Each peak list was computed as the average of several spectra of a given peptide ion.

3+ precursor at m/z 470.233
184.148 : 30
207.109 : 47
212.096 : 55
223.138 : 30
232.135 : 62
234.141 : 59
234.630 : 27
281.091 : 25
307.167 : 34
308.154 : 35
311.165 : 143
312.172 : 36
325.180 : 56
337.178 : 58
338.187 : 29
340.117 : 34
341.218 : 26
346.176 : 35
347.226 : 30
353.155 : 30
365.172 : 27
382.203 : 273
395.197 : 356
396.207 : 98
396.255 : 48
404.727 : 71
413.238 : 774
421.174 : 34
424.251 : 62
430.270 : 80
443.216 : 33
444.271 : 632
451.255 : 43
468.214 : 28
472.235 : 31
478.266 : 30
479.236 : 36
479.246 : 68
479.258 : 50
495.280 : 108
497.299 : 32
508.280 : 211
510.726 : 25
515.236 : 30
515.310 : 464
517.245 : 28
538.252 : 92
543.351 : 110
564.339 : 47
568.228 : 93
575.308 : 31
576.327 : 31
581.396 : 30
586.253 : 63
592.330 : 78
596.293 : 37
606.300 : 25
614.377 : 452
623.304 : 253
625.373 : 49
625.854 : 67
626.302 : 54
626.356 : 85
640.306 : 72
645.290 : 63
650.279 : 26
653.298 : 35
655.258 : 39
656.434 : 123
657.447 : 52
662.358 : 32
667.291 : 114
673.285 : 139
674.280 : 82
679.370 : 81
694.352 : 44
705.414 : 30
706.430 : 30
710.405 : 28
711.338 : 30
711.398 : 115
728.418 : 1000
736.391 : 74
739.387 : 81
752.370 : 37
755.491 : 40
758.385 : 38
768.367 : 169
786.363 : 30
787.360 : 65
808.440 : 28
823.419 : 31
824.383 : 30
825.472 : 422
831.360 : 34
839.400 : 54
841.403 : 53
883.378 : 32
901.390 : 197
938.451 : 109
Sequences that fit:
  AYVHDSLDIYGR 99%
Molecular formula: C63H93N17O20 | Backbone bonds with an ion: 8 of 11 | Stretches of unproven order: A1-V3, G11-R12
Fragment ions: 207.11 a2 | 232.14 y2 | 340.12 internal HDS | 395.20 y3 | 396.21 y3 isotope | 508.28 y4 | 538.25 y9 2+ | 586.25 b5 | 623.30 y5 | 645.29 a6 | 673.29 b6 | 674.28 b6 isotope | 736.39 y6 | 768.37 b7-H2O | 786.36 b7 | 823.42 y7 | 883.38 b8-H2O | 901.39 b8 | 938.45 y8

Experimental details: Sample origin: Zea mays. Fragment ions were generated by CID.